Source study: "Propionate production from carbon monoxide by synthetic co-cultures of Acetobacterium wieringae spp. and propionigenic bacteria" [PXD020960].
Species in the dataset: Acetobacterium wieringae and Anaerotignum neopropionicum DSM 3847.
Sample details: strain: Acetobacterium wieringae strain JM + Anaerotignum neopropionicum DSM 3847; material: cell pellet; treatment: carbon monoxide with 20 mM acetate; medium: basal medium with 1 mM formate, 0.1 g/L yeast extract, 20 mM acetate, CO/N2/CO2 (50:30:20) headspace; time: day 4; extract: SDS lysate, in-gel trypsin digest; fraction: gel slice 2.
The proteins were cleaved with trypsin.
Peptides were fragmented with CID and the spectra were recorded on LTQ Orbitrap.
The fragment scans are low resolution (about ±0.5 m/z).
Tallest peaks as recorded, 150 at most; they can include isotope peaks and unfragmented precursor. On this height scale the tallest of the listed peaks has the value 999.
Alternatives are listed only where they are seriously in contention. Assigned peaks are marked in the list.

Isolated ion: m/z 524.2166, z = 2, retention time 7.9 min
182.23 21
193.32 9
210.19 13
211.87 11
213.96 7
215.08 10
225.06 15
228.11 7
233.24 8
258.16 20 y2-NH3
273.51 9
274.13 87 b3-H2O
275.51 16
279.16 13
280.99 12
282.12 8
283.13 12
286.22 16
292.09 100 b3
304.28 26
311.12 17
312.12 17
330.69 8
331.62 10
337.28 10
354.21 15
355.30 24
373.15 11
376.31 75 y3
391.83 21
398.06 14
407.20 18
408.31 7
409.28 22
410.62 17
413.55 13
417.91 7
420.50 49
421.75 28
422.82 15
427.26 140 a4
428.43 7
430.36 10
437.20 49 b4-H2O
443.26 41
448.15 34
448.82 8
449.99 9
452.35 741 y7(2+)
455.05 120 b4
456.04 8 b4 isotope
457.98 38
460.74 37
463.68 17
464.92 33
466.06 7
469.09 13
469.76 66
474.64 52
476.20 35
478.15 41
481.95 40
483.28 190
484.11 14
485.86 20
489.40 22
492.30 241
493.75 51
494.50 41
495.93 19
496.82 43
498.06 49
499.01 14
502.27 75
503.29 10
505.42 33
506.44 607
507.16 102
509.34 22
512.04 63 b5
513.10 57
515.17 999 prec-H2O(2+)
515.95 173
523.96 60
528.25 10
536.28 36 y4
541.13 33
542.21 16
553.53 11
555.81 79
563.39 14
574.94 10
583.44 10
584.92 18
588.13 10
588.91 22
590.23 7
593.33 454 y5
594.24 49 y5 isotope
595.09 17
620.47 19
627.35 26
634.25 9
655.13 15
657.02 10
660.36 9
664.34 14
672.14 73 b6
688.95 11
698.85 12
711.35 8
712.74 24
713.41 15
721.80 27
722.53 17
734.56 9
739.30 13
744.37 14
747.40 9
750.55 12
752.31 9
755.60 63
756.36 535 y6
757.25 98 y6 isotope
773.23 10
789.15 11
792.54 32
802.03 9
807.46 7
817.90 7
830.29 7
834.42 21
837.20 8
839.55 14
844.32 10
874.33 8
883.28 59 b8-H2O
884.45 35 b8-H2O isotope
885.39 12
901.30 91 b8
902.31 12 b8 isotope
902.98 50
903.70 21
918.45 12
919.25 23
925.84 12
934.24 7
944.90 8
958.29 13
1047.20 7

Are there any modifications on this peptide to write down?
Yes, report oxidation on M3 and carbamidomethylation on C6.

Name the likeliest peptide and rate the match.
GSM[+15.9949]YGC[+57.0215]TQK
Confidence in the match: very strong

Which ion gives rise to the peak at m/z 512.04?
It is b5 at m/z 512.04: the first 5 residues (GSMYG), charge 1+.